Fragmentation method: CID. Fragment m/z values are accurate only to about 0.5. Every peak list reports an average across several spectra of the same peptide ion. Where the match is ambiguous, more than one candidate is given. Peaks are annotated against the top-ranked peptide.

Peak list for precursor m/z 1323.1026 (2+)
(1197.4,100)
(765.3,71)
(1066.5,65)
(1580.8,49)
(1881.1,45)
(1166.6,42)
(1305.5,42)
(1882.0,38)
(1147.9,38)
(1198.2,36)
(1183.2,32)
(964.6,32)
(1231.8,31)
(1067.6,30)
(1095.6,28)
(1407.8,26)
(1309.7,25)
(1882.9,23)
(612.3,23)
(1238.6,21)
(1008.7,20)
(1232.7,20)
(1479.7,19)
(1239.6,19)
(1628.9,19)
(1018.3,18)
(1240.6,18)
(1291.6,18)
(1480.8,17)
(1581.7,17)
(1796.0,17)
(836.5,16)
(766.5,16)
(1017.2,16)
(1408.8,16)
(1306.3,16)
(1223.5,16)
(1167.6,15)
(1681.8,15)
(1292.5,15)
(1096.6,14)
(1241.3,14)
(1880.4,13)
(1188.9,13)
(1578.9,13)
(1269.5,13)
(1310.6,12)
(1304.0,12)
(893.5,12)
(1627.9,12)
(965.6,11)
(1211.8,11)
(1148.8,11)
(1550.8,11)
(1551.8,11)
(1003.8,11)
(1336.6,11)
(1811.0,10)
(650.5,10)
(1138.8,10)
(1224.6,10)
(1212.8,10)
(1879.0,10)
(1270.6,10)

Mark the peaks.
612.3 = y5, 1066.5 = y9, 1238.6 = y11 +GD, 1309.7 = y12 +A, 1479.7 = y14 +GL, 1550.8 = y15 +A, 1681.8 = y16 +M, 1881.1 = y19 +AGA, 650.5 = b3 +(itraq8)-SEE, 765.3 = b4 +D, 836.5 = b5 +A, 893.5 = b6 +G, 964.6 = b7 +A, 1095.6 = b8 +M, 1166.6 = b9 +A, 1223.5 = b10 +G, 1336.6 = b11 +L, 1407.8 = b12 +A, 1796.0 = b16, 1147.9 = b20++, 1197.4 = b21++ +V, 1291.6 = y12-H2O, 1879.0 = b17-H2O, 965.6 = b7 M+1, 1067.6 = y9 M+1, 1096.6 = b8 M+1, 1167.6 = b9 M+1, 1224.6 = b10 M+1, 1239.6 = y11 M+1, 1292.5 = y12-H2O M+1, 1310.6 = y12 M+1, 1408.8 = b12 M+1, 1480.8 = y14 M+1, 1551.8 = y15 M+1, 1882.0 = y19 M+1

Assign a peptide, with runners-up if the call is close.
(itraq8)-SEEDAGAMAGLAGDSETHPYVSF (almost certain)